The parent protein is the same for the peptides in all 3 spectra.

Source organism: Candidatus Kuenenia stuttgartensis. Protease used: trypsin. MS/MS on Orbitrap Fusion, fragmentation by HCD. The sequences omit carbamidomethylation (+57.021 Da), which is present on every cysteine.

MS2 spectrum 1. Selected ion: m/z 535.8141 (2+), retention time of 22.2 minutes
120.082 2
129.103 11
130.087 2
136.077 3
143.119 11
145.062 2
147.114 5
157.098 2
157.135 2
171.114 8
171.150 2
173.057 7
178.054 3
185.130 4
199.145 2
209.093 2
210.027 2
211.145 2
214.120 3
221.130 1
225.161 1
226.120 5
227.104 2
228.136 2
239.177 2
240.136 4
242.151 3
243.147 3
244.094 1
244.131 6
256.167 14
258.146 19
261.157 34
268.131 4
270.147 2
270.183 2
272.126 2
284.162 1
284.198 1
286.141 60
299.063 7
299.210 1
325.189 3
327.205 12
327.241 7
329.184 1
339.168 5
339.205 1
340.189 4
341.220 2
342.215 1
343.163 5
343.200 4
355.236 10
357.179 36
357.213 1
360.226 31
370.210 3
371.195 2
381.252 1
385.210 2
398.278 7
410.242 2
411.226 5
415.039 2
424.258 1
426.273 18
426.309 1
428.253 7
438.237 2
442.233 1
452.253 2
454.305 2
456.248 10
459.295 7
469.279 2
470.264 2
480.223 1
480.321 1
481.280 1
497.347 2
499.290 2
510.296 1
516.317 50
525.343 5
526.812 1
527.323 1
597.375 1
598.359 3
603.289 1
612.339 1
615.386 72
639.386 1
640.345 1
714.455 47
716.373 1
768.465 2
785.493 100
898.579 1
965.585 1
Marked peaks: {"147.11": "y(1) +K", "261.16": "y(2) +N", "360.23": "y(3) +V", "459.30": "y(4) +V", "516.32": "y(5) +G", "615.39": "y(6) +V", "714.46": "y(7) +V", "785.49": "y(8) +A", "898.58": "y(9) +I", "173.06": "b(2) +DG", "286.14": "b(3) +I", "357.18": "b(4) +A", "456.25": "b(5) +V", "612.34": "b(7) +VG", "129.10": "y(1)-H2O", "130.09": "y(1)-NH3", "243.15": "y(2)-H2O", "244.13": "y(2)-NH3", "342.22": "y(3)-H2O", "343.20": "y(3)-NH3", "499.29": "y(5)-NH3", "598.36": "y(6)-NH3", "768.47": "y(8)-NH3", "268.13": "b(3)-H2O", "339.17": "b(4)-H2O", "438.24": "b(5)-H2O", "145.06": "a(2)", "258.15": "a(3)", "329.18": "a(4)", "428.25": "a(5)", "526.81": "p-H2O^2", "143.12": "GI-CO internal", "157.10": "VG internal", "157.14": "IA-CO internal", "171.11": "GI internal", "171.15": "VV-CO internal", "185.13": "IA internal", "199.15": "VV internal", "214.12": "VN internal", "242.15": "GIA internal", "256.17": "VVG internal", "270.18": "AVV internal", "284.20": "IAV internal", "327.21": "AVVG internal", "341.22": "GIAV internal", "355.24": "VVGV internal", "370.21": "GVVN internal"}
Top hit: DGIAVVGVVNK (confidence 99%)

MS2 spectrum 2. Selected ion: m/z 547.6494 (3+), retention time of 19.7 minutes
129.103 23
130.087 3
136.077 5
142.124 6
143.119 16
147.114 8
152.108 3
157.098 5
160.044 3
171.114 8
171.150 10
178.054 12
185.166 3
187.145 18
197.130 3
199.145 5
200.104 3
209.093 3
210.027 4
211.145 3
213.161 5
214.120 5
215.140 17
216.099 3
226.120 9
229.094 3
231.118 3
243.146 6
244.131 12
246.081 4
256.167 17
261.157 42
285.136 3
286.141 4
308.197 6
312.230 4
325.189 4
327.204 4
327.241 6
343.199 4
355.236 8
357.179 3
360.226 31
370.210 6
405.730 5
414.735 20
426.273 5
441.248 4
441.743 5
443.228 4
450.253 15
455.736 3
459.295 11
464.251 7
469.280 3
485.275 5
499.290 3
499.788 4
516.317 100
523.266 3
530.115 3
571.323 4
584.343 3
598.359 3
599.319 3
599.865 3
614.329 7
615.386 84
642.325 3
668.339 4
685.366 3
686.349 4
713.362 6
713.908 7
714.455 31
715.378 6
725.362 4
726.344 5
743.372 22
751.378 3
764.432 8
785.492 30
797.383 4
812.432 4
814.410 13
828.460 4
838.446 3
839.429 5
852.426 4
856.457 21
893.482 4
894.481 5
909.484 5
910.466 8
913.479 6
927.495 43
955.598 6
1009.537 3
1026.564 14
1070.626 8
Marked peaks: {"147.11": "y(1) +K", "261.16": "y(2) +N", "360.23": "y(3) +V", "459.30": "y(4) +V", "516.32": "y(5) +G", "615.39": "y(6) +V", "308.20": "y(6)^2", "714.46": "y(7) +V", "785.49": "y(8) +A", "955.60": "y(10) +GI", "1070.63": "y(11) +D", "599.87": "y(12)^2 +K", "713.91": "y(14)^2 +NN", "764.43": "y(15)^2 +T", "215.14": "b(2) +LT", "443.23": "b(4) +NN", "571.32": "b(5) +K", "686.35": "b(6) +D", "743.37": "b(7) +G", "856.46": "b(8) +I", "927.50": "b(9) +A", "464.25": "b(9)^2", "1026.56": "b(10) +V", "129.10": "y(1)-H2O", "130.09": "y(1)-NH3", "243.15": "y(2)-H2O", "244.13": "y(2)-NH3", "343.20": "y(3)-NH3", "499.29": "y(5)-NH3", "598.36": "y(6)-NH3", "197.13": "b(2)-H2O", "668.34": "b(6)-H2O", "725.36": "b(7)-H2O", "726.34": "b(7)-NH3", "838.45": "b(8)-H2O", "839.43": "b(8)-NH3", "909.48": "b(9)-H2O", "910.47": "b(9)-NH3", "455.74": "b(9)-NH3^2", "1009.54": "b(10)-NH3", "187.15": "a(2)", "715.38": "a(7)", "828.46": "a(8)", "143.12": "GI-CO internal", "157.10": "VG internal", "171.11": "GI internal", "171.15": "VV-CO internal", "199.15": "VV internal", "214.12": "VN internal", "216.10": "TN internal", "229.09": "NN internal", "256.17": "VVG internal", "286.14": "DGI internal", "327.20": "AVVG internal", "355.24": "VVGV internal", "357.18": "DGIA internal", "370.21": "GVVN internal"}
Top hit: LTNNKDGIAVVGVVNK (confidence 99%)

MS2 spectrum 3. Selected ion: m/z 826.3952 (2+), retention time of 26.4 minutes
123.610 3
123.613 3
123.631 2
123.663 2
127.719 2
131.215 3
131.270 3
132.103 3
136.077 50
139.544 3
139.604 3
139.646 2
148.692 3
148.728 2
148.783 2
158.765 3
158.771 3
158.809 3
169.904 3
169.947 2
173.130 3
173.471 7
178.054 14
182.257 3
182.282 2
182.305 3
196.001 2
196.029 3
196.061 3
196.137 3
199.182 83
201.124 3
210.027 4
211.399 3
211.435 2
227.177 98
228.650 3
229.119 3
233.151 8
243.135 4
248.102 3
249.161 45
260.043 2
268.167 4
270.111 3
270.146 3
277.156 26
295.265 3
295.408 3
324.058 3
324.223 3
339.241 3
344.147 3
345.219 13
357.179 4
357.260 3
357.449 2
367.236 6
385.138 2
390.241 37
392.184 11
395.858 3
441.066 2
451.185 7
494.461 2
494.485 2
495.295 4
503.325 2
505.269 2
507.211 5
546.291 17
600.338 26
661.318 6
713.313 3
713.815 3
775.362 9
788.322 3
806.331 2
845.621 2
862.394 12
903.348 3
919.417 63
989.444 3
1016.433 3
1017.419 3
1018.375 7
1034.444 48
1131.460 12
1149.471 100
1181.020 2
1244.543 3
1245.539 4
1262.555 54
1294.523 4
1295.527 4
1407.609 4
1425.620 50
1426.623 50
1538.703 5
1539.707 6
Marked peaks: {"132.10": "y(1) +L", "546.29": "y(4) +REE", "661.32": "y(5) +D", "775.36": "y(6) +N", "862.39": "y(7) +S", "919.42": "y(8) +G", "1034.44": "y(9) +D", "1149.47": "y(10) +D", "1262.56": "y(11) +L", "1425.62": "y(12) +Y", "713.31": "y(12)^2", "1538.70": "y(13) +L", "227.18": "b(2) +IL", "390.24": "b(3) +Y", "503.33": "b(4) +L", "243.14": "y(2)-H2O", "1016.43": "y(9)-H2O", "1017.42": "y(9)-NH3", "1131.46": "y(10)-H2O", "1244.54": "y(11)-H2O", "1245.54": "y(11)-NH3", "1407.61": "y(12)-H2O", "600.34": "b(5)-H2O", "199.18": "a(2)", "201.12": "LD-CO internal", "229.12": "LD internal", "249.16": "LY-CO internal", "277.16": "LY internal", "344.15": "LDD internal", "392.18": "YLD internal", "505.27": "LYLD internal", "507.21": "YLDD internal", "136.08": "immonium Y", "713.82": "y(12)^2 13C", "1426.62": "y(12) 13C", "1539.71": "y(13) 13C"}
Top hit: ILYLDDGSNDREEL (confidence 99%)

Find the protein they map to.
Zinc ribbon domain protein (KsCSTR_46720, Q1PW64, Kuenenia stuttgartiensis).

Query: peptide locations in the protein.
LTNNKDGIAVVGVVNK (182-197), DGIAVVGVVNK (187-197), ILYLDDGSNDREEL (229-242).

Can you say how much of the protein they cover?
12% of the sequence (30 out of 242 residues).